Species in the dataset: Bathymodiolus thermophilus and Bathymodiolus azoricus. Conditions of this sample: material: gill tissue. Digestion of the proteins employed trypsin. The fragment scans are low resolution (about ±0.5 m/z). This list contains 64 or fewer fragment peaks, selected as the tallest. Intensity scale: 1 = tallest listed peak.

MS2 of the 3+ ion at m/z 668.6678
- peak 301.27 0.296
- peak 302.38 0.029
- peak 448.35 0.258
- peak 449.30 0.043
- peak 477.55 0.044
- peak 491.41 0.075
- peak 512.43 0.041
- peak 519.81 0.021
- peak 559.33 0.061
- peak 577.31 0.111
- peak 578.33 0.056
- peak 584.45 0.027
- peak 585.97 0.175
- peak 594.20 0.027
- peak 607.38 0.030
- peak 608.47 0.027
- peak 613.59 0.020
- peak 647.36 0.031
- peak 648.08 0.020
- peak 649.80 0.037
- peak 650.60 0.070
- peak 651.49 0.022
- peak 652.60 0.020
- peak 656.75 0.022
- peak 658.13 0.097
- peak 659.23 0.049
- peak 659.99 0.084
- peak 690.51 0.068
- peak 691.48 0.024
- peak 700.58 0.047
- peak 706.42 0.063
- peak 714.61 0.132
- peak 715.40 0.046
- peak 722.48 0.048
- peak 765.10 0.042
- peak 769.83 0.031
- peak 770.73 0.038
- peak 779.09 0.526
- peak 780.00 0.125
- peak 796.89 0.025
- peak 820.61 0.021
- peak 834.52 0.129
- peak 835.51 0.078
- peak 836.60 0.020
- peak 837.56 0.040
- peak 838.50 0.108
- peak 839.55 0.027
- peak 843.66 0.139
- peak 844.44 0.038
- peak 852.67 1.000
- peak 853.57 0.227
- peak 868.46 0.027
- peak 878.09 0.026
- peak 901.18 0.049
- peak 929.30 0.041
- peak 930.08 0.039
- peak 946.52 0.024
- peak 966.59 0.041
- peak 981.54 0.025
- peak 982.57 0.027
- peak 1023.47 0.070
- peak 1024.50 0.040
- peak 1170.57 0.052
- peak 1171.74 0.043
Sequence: IHGLADVQFGEM(ox)LEFPGK
Conf.: secure, 99%
Modified residues: oxidation on M12
Formula: C91H138N22O27S
Monoisotopic mass: 2002.9822 Da
Explained intensity: 70%
Bond coverage: 11 of 17
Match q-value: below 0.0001
Residues whose order the peaks leave open: I1-D6, G17-K18
Fragment annotation:
- y3, 301.27
- y4, 448.35
- y4 13C, 449.30
- b9++, 491.41
- y9++, 512.43
- b10++, 519.81
- y5-H2O, 559.33
- y5, 577.31
- y5 13C, 578.33
- b11++, 584.45
- y10++, 585.97
- b6, 607.38
- b12++, 658.13
- b7, 706.42
- b13++, 714.61
- b14++, 779.09
- b8, 834.52
- b8 13C, 835.51
- y7, 837.56
- b15-H2O++, 843.66
- b15++, 852.67
- b16++, 901.18
- y8, 966.59
- b9, 981.54
- y9, 1023.47
- y9 13C, 1024.50
- y10, 1170.57
- y10 13C, 1171.74